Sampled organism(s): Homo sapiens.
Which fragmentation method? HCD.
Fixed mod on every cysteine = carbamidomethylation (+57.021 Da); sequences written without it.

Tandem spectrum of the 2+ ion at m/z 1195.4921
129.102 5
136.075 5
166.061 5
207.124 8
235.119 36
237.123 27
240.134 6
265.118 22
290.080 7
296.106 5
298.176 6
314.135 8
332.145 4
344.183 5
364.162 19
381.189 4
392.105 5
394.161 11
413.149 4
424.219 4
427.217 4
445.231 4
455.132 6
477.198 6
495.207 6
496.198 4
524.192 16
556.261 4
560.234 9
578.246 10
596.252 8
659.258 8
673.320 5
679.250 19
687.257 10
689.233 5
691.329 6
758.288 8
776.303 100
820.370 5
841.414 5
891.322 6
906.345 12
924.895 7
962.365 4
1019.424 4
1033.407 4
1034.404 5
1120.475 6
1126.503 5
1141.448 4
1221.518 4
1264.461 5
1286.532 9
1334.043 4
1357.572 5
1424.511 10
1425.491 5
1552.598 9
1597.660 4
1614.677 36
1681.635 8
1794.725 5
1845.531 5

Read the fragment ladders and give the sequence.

The precursor's neutral mass is 2388.970 Da, given m/z 1195.4921 and charge 2+.

y ladder as read from the C-terminus, with water plus a proton (19.018) as the base:
y(n) 413.149: +394.131 = unidentified residues
y(n) 679.250: +266.101 = a gap that may be E + H (this step gives no order)
y(n) 776.303: +97.053 = P
y(n) 891.322: +115.019 = D
y(n) 962.365: +71.043 = A
y(n) 1033.407: +71.042 = A
y(n) 1264.461: +231.054 = a gap that may be A + C(+57.02) (this step gives no order)
y(n) 1424.511: +160.050 = C(+57.02)
y(n) 1552.598: +128.087 = K
y(n) 1681.635: +129.037 = E
y(n) 1794.725: +113.090 = L/I
From the final y ion to the whole peptide (MH+): 595.25 = unidentified residues

b-ion series, N-terminus onward, starting at 1.007 (a proton):
b2 265.118: +264.111 = a gap that may be T + Y (this step gives no order)
b3 394.161: +129.043 = E
b4 495.207: +101.046 = T
b5 596.252: +101.045 = T
b(n) 1126.503: +530.251 = unidentified residues
b(n) 1286.532: +160.029 = C(+57.02)
b(n) 1357.572: +71.040 = A
b(n) 1614.677: +257.105 = a gap that may be A + W, or E + Q (this step gives no order)

Partial sequence: [gap 264.111]ETTLEKCCAAADP[gap 266.101][gap 394.131]. L = Leu or Ile.

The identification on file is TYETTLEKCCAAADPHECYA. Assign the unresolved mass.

264.111: TY, 264.111 by calculation
266.101: HE, 266.102 by calculation
394.131: C[Carbamidomethyl]YA, 394.131 by calculation
Its calculated mass is 2388.966 Da, and the precursor gives 2388.970.

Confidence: near certain, 99%
Explained peaks:
* 136.075 = immonium Y
* 207.124 = int PH-28
* 235.119 = int PH
* 237.123 = a(2)
* 265.118 = b(2)
* 290.080 = int EC
* 314.135 = int ETT-18
* 332.145 = int ETT
* 344.183 = int TLE
* 364.162 = int PHE
* 392.105 = int CCA
* 394.161 = b(3)
* 413.149 = y(3)
* 445.231 = int ETTL
* 477.198 = b(4)-18
* 495.207 = b(4)
* 524.192 = int PHEC
* 578.246 = b(5)-18
* 596.252 = b(5)
* 679.250 = y(5)
* 687.257 = int PHECY
* 691.329 = b(6)-18
* 758.288 = y(6)-18
* 776.303 = y(6)
* 820.370 = b(7)-18
* 891.322 = y(7)
* 924.895 = b(16)^2
* 962.365 = y(8)
* 1033.407 = y(9)
* 1034.404 = y(9)+i
* 1126.503 = b(9)
* 1264.461 = y(11)
* 1286.532 = b(10)
* 1357.572 = b(11)
* 1424.511 = y(12)
* 1552.598 = y(13)
* 1597.660 = b(14)-17
* 1614.677 = b(14)
* 1681.635 = y(14)
* 1794.725 = y(15)